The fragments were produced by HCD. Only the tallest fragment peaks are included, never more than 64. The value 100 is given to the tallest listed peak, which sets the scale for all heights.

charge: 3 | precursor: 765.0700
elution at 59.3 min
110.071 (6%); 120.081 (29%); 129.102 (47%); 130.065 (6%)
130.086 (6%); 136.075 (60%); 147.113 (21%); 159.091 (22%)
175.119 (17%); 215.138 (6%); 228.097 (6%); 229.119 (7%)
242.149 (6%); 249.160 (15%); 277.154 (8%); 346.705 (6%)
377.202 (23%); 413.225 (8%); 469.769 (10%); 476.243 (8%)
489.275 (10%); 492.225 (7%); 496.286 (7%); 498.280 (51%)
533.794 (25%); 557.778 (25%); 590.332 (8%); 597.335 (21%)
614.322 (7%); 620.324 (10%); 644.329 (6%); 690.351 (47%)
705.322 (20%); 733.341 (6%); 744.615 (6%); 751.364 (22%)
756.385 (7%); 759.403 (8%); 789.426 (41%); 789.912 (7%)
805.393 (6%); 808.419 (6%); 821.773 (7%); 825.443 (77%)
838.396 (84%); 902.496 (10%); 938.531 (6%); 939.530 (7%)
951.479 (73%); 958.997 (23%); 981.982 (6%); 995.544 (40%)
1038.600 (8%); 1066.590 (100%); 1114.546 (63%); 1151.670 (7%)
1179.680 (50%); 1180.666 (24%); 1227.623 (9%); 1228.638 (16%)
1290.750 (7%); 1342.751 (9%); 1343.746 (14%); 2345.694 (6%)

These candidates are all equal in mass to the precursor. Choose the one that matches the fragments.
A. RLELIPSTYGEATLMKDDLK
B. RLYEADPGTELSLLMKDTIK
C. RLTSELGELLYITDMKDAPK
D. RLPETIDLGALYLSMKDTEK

D = RLPETIDLGALYLSMKDTEK.

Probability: 0.90
Assignments:
  129.102 y(1)-H2O
  130.086 y(1)-NH3
  136.075 Imm-Y
  147.113 y(1)
  175.119 b(3)-H2O^2+
  215.138 internal TI
  229.119 internal ID
  242.149 internal LGA
  249.160 internal LY-CO
  277.154 internal LY
  346.705 b(6)-H2O^2+
  377.202 y(3)
  413.225 b(7)^2+
  469.769 b(8)^2+
  476.243 y(8)^2+
  489.275 b(9)-H2O^2+
  492.225 y(4)
  496.286 b(4)
  498.280 b(9)^2+
  533.794 b(10)^2+
  557.778 y(9)^2+
  590.332 b(11)^2+
  597.335 b(5)
  614.322 y(10)^2+
  620.324 y(5)
  733.341 y(6)-H2O
  751.364 y(6)
  759.403 prec-NH3^3+
  808.419 b(7)-NH3
  825.443 b(7)
  838.396 y(7)
  938.531 b(8)
  939.530 b(8) isotope
  951.479 y(8)
  958.997 b(17)^2+
  995.544 b(9)
  1038.600 a(10)
  1066.590 b(10)
  1114.546 y(9)
  1151.670 a(11)
  1179.680 b(11)
  1227.623 y(10)
  1342.751 b(12)
  1343.746 b(12) isotope